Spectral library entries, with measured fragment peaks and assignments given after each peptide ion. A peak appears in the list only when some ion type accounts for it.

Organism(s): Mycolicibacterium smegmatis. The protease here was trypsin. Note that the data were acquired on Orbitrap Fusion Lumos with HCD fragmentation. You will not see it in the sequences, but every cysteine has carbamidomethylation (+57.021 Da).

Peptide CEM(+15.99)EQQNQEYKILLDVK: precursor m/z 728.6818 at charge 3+
228.169|7 y2-H2O
246.180|100 y2
262.084|29 a2
290.079|31 b2
292.163|8 YK internal
342.201|5 LLD internal
361.206|16 y3
373.117|7 b3-CH4SO
405.143|5 M(+15.99)EQ internal
437.113|17 b3
474.290|10 y4
496.309|8 y8^2+
566.154|9 b4
587.372|20 y5
632.319|8 y15^3+
681.882|19 y11^2+
694.212|8 b5
700.456|24 y6
722.675|17 parent-H2O^3+
745.910|17 y12^2+
801.429|20 y13-NH3^2+
828.551|12 y7
874.461|14 y14^2+
874.961|20 y14^2+ isotope
915.979|16 y15-CH4SO^2+
947.979|21 y15^2+
948.478|31 y15^2+ isotope
991.613|13 y8
1120.660|8 y9
P(correct): 99%

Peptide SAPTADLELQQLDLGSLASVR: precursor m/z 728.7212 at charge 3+
159.076|9 b2
175.118|9 y1
199.107|9 PT internal
242.149|8 LQ internal
357.175|14 b4
361.218|13 y3
370.208|7 LQQ internal
385.171|25 PTAD internal
432.255|31 y4
485.234|6 QQLD internal
498.255|11 PTADL internal
545.339|19 y5
627.295|32 PTADLE internal
632.371|27 y6
634.850|9 y12-H2O^2+
689.391|100 y7
767.352|7 b8-H2O
802.476|32 y8
917.502|63 y9
1026.509|9 b10
1030.586|28 y10
1154.566|7 b11
1158.647|18 y11
1286.692|8 y12
P(correct): 99%